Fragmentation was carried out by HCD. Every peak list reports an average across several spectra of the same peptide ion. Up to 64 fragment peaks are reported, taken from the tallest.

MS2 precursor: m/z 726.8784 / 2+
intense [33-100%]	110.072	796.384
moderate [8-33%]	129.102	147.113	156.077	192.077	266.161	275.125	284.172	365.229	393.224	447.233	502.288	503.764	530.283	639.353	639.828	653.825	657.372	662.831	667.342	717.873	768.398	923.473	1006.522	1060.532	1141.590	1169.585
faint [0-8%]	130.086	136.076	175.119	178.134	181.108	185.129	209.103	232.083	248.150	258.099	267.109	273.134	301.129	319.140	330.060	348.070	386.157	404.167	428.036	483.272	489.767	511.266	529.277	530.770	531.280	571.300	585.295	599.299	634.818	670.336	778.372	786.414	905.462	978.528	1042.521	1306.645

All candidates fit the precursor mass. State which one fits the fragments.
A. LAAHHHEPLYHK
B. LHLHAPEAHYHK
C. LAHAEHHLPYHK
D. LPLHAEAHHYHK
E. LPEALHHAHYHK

Choice A (LAAHHHEPLYHK).

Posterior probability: 99%
Fragment ions: H immonium at 110.07 | b7 at 796.38 | y2 at 284.17 | y5 at 657.37 | b10 at 1169.59 | y7 at 923.47 | y2-H2O at 266.16 | b5 at 530.28 | y8 at 1060.53 | b4 at 393.22 | a5 at 502.29 | a4 at 365.23 | p-H2O²⁺ at 717.87 | y1-H2O at 129.10 | b6 at 667.34 | b9 at 1006.52 | y1 at 147.11 | y3 at 447.23 | y6-H2O at 768.40 | b11²⁺ at 653.83 | internal HH at 275.13 | a6 at 639.35 | a10 at 1141.59 | b9²⁺ at 503.76 | y9²⁺ at 599.30 | internal YH at 301.13 | y10²⁺ at 634.82 | y8²⁺ at 530.77 | y6 at 786.41 | y1-NH3 at 130.09 | b10²⁺ at 585.30 | internal YH-CO at 273.13 | internal AH-CO at 181.11 | b2 at 185.13 | y8²⁺ M+1 at 531.28 | y11²⁺ at 670.34 | Y immonium at 136.08 | internal PLYH at 511.27 | internal HHE at 404.17 | b7-H2O at 778.37 | a9 at 978.53 | internal AH at 209.10 | y7-H2O at 905.46 | internal HE at 267.11 | internal HHE-H2O at 386.16 | y8-H2O at 1042.52 | b11 at 1306.65